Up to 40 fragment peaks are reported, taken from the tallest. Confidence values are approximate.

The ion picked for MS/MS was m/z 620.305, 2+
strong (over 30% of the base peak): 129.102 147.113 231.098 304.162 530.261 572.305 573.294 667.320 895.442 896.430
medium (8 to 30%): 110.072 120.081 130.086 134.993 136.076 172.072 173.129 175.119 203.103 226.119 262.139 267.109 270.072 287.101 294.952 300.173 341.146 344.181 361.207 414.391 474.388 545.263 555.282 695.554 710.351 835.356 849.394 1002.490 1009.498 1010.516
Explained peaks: 147.113 = y1; 262.139 = y2; 361.207 = y3; 573.294 = y5; 710.351 = y6; 896.430 = y7; 1009.498 = y8; 231.098 = b2; 344.181 = b3; 530.261 = b4; 667.320 = b5; 129.102 = y1-H2O; 130.086 = y1-NH3; 555.282 = y5-H2O; 203.103 = a2; 300.173 = internal-IW; 110.072 = H immonium
Possible peptides: {"TEIWHPN[+0.9840]VDK": "very strong"}
Modifications: deamidation on N7
Elemental formula: C56H82N14O18
Calculated mass: 1238.5932 Da
Cleavages seen: 7 of 9
Protein: Ubiquitin-conjugating enzyme E2 G1 (UBE2G1, P62253)
Order taken from the database: T1-E2, P6-N7

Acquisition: In terms of species, the sample is from Homo sapiens. Dissociation method: HCD.